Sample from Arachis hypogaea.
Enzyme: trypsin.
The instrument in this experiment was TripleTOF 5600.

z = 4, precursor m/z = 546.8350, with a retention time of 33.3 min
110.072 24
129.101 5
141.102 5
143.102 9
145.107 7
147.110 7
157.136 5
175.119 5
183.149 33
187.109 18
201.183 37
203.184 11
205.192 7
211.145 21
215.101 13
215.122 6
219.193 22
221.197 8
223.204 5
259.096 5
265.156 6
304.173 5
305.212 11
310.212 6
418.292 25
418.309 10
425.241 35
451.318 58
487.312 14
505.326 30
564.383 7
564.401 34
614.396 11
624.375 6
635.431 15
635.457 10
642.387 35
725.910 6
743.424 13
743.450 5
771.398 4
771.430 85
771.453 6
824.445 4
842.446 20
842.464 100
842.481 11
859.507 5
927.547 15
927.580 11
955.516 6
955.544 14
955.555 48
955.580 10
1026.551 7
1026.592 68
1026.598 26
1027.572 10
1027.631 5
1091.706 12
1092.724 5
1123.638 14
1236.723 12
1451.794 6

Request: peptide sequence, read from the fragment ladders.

The 4+ precursor at m/z 546.8350 corresponds to a neutral mass of 2183.311 Da.

The y ladder begins at 19.018 (water plus a proton) and is read from the C-terminus:
y1 451.318: +432.300 = K(+304.21)
y2 564.401: +113.083 = L/I
y3 635.431: +71.030 = A
Beyond the last y ion, up to the whole peptide (MH+): 1548.89 = a gap, not read here

b ladder as read from the N-terminus, with a proton (1.007) as the base:
b1 418.292: +417.285 = L/I with the terminal +304.21
b2 505.326: +87.034 = S
b3 642.387: +137.061 = H
b4 771.430: +129.043 = E
b5 842.464: +71.034 = A
b6 955.555: +113.091 = L/I
b7 1026.592: +71.037 = A
b8 1123.638: +97.046 = P
b9 1236.723: +113.085 = L/I

b 1236.723 plus y 635.431 differs from the neutral mass plus two protons by 313.17 = a gap, not read here

Sequence with mass gaps: (itraq8)-LSHEALAPL(313.17 Da)ALK(itraq8). L stands for leucine or isoleucine, which have the same mass.

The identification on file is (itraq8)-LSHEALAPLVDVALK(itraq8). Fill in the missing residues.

313.17: VDV, 313.164 by calculation
Whole peptide: calculated 2183.314 Da, measured 2183.311.

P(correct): 0.99
Annotation: 110.072 immonium H, 183.149 internal PL-CO, 187.109 internal VD-CO, 211.145 internal PL, 215.101 internal VD, 305.212 whole tag, 310.212 internal PLV, 418.292 b1, 425.241 internal PLVD, 451.318 y1, 487.312 b2-H2O, 505.326 b2, 564.401 y2, 614.396 a3, 624.375 b3-H2O, 635.431 y3, 642.387 b3, 725.910 b11++, 771.430 b4, 824.445 b5-H2O, 842.464 b5, 955.555 b6, 1026.592 b7, 1123.638 b8, 1236.723 b9